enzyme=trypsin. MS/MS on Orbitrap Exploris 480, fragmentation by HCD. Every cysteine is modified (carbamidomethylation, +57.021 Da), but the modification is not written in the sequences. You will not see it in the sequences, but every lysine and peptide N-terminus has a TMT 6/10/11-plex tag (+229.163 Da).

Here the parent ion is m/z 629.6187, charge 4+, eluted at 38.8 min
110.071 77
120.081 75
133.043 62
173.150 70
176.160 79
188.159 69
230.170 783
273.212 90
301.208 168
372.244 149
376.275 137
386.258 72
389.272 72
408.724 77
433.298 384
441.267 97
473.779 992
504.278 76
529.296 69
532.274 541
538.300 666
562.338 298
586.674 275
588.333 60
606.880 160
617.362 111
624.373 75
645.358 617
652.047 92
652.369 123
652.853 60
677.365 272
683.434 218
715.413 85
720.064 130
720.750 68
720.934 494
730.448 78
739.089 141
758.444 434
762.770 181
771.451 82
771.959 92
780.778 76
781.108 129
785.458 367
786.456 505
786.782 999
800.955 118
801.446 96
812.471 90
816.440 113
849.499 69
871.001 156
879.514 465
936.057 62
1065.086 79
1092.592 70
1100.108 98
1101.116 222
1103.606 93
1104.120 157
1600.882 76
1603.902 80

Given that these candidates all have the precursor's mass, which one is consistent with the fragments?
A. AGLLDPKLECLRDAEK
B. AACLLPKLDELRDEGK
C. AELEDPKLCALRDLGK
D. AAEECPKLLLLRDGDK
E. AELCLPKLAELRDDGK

The peptide is AACLLPKLDELRDEGK (B).

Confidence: 99%
Explained peaks:
- 133.043: imm. C(cam)
- 230.170: whole tag
- 273.212: a(1)
- 301.208: b(1)
- 372.244: b(2)
- 376.275: y(1)
- 408.724: y(5)-NH3 2+
- 433.298: y(2)
- 473.779: y(6) 2+
- 504.278: a(3)
- 529.296: y(7)-H2O 2+
- 532.274: b(3)
- 538.300: y(7) 2+
- 562.338: y(3)
- 586.674: y(11) 3+
- 606.880: b(7) 2+
- 617.362: a(4)
- 624.373: y(12) 3+
- 645.358: b(4)
- 652.047: b(13) 3+
- 677.365: y(4)
- 683.434: int. PKLD
- 715.413: y(14) 3+
- 720.934: b(9) 2+
- 730.448: a(5)
- 739.089: y(15) 3+
- 758.444: b(5)
- 785.458: b(10) 2+
- 812.471: int. PKLDE
- 816.440: y(5)-NH3
- 871.001: y(11)-NH3 2+
- 879.514: y(11) 2+
- 936.057: y(12) 2+